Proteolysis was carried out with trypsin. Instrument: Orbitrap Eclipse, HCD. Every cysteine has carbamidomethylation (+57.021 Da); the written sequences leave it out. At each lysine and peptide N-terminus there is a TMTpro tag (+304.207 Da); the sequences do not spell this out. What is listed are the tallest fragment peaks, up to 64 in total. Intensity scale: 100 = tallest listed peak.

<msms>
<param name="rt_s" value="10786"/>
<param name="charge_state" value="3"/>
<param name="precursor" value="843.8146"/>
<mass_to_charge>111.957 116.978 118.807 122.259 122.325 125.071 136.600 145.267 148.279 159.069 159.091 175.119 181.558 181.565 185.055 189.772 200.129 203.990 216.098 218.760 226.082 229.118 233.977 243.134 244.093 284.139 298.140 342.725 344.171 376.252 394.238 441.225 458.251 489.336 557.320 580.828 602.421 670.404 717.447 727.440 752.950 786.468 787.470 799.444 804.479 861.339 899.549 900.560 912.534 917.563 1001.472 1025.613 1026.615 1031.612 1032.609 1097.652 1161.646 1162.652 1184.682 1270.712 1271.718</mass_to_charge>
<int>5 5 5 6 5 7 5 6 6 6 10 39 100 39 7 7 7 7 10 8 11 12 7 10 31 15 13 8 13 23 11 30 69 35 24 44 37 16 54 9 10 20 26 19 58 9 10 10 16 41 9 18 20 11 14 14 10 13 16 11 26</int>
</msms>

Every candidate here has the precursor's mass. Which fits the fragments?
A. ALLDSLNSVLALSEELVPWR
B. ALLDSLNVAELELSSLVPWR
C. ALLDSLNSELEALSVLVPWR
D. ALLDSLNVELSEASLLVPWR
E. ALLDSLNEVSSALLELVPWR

Option E, ALLDSLNEVSSALLELVPWR.

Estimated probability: 99%
Ions assigned: 159.091 is imm W, 175.119 is y1+, 216.098 is int(NE-CO), 226.082 is int(NE-H2O), 229.118 is int(LD), 243.134 is int(LE), 244.093 is int(NE), 284.139 is int(PW), 344.171 is y2-NH3+, 376.252 is b1+, 441.225 is y3-NH3+, 458.251 is y3+, 489.336 is b2+, 557.320 is y4+, 602.421 is b3+, 670.404 is y5+, 717.447 is b4+, 786.468 is b5-H2O+, 799.444 is y6+, 804.479 is b5+, 899.549 is b6-H2O+, 912.534 is y7+, 917.563 is b6+, 1025.613 is y8+, 1026.615 is y8+ isotope, 1031.612 is b7+, 1032.609 is b7+ isotope, 1270.712 is y11+